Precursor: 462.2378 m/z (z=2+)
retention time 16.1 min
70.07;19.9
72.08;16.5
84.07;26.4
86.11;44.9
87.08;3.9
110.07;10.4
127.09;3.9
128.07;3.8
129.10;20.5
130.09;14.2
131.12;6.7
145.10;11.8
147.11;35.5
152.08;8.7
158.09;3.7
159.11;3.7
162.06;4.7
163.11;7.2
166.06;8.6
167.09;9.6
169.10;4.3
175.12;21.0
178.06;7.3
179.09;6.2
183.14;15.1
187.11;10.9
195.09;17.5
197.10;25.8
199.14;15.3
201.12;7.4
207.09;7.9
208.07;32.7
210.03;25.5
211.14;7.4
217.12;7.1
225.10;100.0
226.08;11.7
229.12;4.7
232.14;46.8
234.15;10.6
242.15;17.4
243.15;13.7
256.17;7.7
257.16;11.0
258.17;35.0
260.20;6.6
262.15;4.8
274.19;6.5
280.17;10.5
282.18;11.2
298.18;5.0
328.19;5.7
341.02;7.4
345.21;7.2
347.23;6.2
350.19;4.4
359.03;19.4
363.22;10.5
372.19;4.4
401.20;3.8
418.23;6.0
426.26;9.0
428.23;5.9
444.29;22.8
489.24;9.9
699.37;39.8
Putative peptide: SHPLAADGR
Estimated probability: 98%
Molecular formula: C38H62N14O13 | Error: -1.1 ppm | Matched intensity: 32% | Cleavages seen: 4 of 8 | Protein: Nucleotide-binding protein SPD_1396 (SPD_1396, Q04JI2) | Position in protein: 110-118 | Order taken from the database: S1-H2, P3-L4, A5-D7
Annotation: b2+ 225.10; y2+ 232.14; y7+ 699.37; a2+ 197.10; y1+ 175.12; imm P 70.07; int(PLA) 282.18; imm H 110.07; y5+ 489.24; b2-H2O+ 207.09; y7++ 350.19; y1-NH3+ 158.09

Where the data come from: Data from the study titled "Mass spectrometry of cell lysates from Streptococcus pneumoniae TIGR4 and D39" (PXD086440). Species listed for the study: Streptococcus pneumoniae TIGR4 and Streptococcus pneumoniae D39. The proteins were cleaved with trypsin. Recorded on Q Exactive HF.